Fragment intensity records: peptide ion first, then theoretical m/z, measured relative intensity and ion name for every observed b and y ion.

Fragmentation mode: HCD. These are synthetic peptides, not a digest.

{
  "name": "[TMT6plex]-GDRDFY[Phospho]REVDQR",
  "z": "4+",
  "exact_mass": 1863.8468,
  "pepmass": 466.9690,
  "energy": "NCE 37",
  "moz": [175.119,268.144,279.664,287.192,303.178,337.177,402.219,407.187,410.711,418.204,450.201,483.224,488.552,517.273,521.566,523.227,532.226,564.252,596.761,646.315,654.274,674.798,724.332],
  "y": [140,30,70,40,999,180,170,60,90,130,70,70,50,50,470,40,80,40,70,40,50,10,10],
  "annotation": ["y1","y6+++","b3++","b1","y2","b4++","b2","b7+++","b5++","y3","b8+++","b9+++","y10+++","y4","b10+++","y7++","b6++","b11+++","y8++","y5","y9++","b8++","b9++"]
}

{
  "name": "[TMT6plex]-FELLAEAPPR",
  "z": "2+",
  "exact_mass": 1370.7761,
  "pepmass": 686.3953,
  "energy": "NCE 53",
  "moz": [175.119,272.172,369.224,377.239,440.262,506.281,569.304,619.365,640.341,732.449,753.425,803.486,866.509,932.529,995.552],
  "y": [420,150,220,360,320,999,20,719,40,370,10,180,20,50,20],
  "annotation": ["y1","y2","y3","b1","y4","b2","y5","b3","y6","b4","y7","b5","y8","b6","y9"]
}

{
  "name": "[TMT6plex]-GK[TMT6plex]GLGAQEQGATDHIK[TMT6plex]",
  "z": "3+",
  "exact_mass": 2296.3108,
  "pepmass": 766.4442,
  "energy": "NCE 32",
  "moz": [313.713,371.226,376.276,407.781,421.750,436.292,457.269,471.810,485.780,489.360,535.840,549.809,600.361,614.330,626.419,644.450,664.390,692.901,728.420,741.446,778.943,814.555,827.442,836.457,842.493,871.577,904.986,913.530,942.614,961.528,970.552,1098.610,1199.715,1227.653,1327.773,1355.712,1671.907],
  "y": [190,80,689,80,110,70,50,130,150,350,390,70,609,70,639,30,519,340,420,200,170,40,120,999,310,40,440,100,100,190,350,100,110,90,60,30,80],
  "annotation": ["y3++","y4++","y1","b4++","y5++","b5++","y6++","b6++","y7++","y2","b7++","y8++","b8++","y9++","y3","b2","b9++","b10++","b11++","y4","b12++","b4","y14++","b13++","y5","b5","b14++","y6","b6","b15++","y7","y8","b8","y9","b9","y10","b13"]
}

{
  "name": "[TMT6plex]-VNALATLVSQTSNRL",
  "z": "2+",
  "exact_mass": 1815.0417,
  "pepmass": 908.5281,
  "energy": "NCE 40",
  "moz": [132.102,288.203,329.239,402.246,443.282,489.278,514.319,590.326,627.403,698.440,718.384,799.488,805.416,904.485,912.572,1011.640,1017.569,1118.616,1189.654,1302.738,1373.775,1487.818,1528.853],
  "y": [60,100,709,70,999,90,889,60,579,480,80,509,140,160,240,120,100,110,260,110,120,180,60],
  "annotation": ["y1","y2","b1","y3","b2","y4","b3","y5","b4","b5","y6","b6","y7","y8","b7","b8","y9","y10","y11","y12","y13","y14","b13"]
}

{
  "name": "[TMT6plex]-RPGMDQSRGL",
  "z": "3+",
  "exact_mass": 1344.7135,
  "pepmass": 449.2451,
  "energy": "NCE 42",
  "moz": [132.102,189.123,193.639,270.676,336.197,345.224,386.271,393.710,432.257,457.739,480.732,501.255,540.346,560.315,675.342,786.413,806.383,863.404,960.457],
  "y": [130,100,110,40,60,70,50,999,240,170,50,130,20,400,270,60,60,90,140],
  "annotation": ["y1","y2","b1++","b3++","b4++","y3","b1","b5++","y4","b6++","y9++","b7++","b3","y5","y6","b5","y7","y8","y9"]
}

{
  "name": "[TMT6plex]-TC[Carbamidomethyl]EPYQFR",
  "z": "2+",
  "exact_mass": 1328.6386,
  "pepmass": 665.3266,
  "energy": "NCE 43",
  "moz": [175.119,322.187,331.218,450.246,491.249,500.221,613.309,620.291,710.362,717.344,839.405,880.407,999.435,1008.466],
  "y": [789,170,420,80,749,20,40,999,410,180,20,60,40,20],
  "annotation": ["y1","y2","b1","y3","b2","y7++","y4","b3","y5","b4","y6","b5","y7","b6"]
}

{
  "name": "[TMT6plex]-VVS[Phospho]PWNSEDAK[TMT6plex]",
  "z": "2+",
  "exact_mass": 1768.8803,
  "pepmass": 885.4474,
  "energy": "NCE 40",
  "moz": [329.239,376.276,428.307,447.313,562.340,691.382,778.414,892.457,1078.537,1175.589],
  "y": [999,380,280,749,180,100,130,140,60,100],
  "annotation": ["b1","y1","b2","y2","y3","y4","y5","y6","y7","y8"]
}

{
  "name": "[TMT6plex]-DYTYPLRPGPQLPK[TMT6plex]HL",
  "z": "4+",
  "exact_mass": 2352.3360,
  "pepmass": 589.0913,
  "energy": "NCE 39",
  "moz": [132.102,269.161,313.713,345.197,362.239,418.781,508.260,531.337,559.848,569.808,609.308,626.419,646.845,695.372,695.735,723.471,741.421,759.401,772.371,791.493,815.943,836.556,864.470,982.508,1215.741],
  "y": [90,909,50,669,370,50,480,50,40,300,999,230,779,130,549,749,40,969,460,200,140,50,40,50,30],
  "annotation": ["y1","y2","y3++","b1","y4++","y5++","b2","y7++","y8++","b7++","b3","y3","b9++","b10++","b14+++","y4","b15+++","b11++","b4","y12++","b12++","y5","b13++","b6","y9"]
}

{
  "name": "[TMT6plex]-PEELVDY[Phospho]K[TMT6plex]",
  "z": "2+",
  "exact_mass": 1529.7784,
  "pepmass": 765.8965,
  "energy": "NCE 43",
  "moz": [327.223,376.276,456.266,585.308,619.305,698.392,734.332,797.461,833.401,912.488,946.485,1075.527,1155.517,1204.570],
  "y": [40,400,559,999,609,519,250,210,160,490,90,60,20,20],
  "annotation": ["b1","y1","b2","b3","y2","b4","y3","b5","y4","b6","y5","y6","b7","y7"]
}